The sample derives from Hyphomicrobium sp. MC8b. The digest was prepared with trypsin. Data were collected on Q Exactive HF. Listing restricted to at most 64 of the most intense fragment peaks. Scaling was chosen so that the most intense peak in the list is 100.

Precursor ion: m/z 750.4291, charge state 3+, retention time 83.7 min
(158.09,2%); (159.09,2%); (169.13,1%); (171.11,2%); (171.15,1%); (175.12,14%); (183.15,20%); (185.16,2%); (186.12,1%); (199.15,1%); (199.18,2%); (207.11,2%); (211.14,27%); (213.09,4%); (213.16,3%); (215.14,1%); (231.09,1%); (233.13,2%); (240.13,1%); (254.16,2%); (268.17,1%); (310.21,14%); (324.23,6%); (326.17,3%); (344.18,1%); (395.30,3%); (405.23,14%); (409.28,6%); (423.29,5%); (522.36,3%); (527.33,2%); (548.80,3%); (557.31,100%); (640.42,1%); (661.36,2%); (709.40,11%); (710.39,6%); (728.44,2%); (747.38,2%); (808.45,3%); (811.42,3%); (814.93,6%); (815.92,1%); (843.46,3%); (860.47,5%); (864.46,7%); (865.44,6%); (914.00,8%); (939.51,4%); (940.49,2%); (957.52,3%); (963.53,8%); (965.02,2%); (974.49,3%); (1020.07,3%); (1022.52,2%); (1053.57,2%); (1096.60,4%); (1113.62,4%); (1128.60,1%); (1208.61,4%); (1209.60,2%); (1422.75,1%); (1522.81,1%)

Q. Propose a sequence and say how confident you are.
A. LPIVVVSALEDPRIVQDVMR
Estimated confidence: 99%

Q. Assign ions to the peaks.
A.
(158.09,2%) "y1-17"; (159.09,2%) "?"; (169.13,1%) "?"; (171.11,2%) "?"; (171.15,1%) "int(VV-28)"; (175.12,14%) "y1"; (183.15,20%) "a2"; (185.16,2%) "int(IV-28)"; (186.12,1%) "?"; (199.15,1%) "int(VV)"; (199.18,2%) "?"; (207.11,2%) "?"; (211.14,27%) "b2"; (213.09,4%) "int(DP)"; (213.16,3%) "int(IV)"; (215.14,1%) "?"; (231.09,1%) "?"; (233.13,2%) "?"; (240.13,1%) "?"; (254.16,2%) "int(PR)"; (268.17,1%) "?"; (310.21,14%) "int(PIV)"; (324.23,6%) "b3"; (326.17,3%) "?"; (344.18,1%) "?"; (395.30,3%) "a4"; (405.23,14%) "y3"; (409.28,6%) "int(PIVV)"; (423.29,5%) "b4"; (522.36,3%) "b5"; (527.33,2%) "?"; (548.80,3%) "y9-17^2+"; (557.31,100%) "y9^2+"; (640.42,1%) "?"; (661.36,2%) "?"; (709.40,11%) "int(PRIVQD)"; (710.39,6%) "?"; (728.44,2%) "?"; (747.38,2%) "y6"; (808.45,3%) "?"; (811.42,3%) "?"; (814.93,6%) "y14^2+"; (815.92,1%) "?"; (843.46,3%) "?"; (860.47,5%) "y7"; (864.46,7%) "y15^2+"; (865.44,6%) "?"; (914.00,8%) "y16^2+"; (939.51,4%) "?"; (940.49,2%) "?"; (957.52,3%) "?"; (963.53,8%) "y17^2+"; (965.02,2%) "?"; (974.49,3%) "?"; (1020.07,3%) "y18^2+"; (1022.52,2%) "?"; (1053.57,2%) "?"; (1096.60,4%) "y9-17"; (1113.62,4%) "y9"; (1128.60,1%) "?"; (1208.61,4%) "?"; (1209.60,2%) "?"; (1422.75,1%) "?"; (1522.81,1%) "?"

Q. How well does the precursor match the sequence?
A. The calculated m/z is 750.4277, so the error is +1.8 ppm.

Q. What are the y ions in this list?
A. y1, y3, y6, y7, y9, y14, y15, y16, y17 and y18.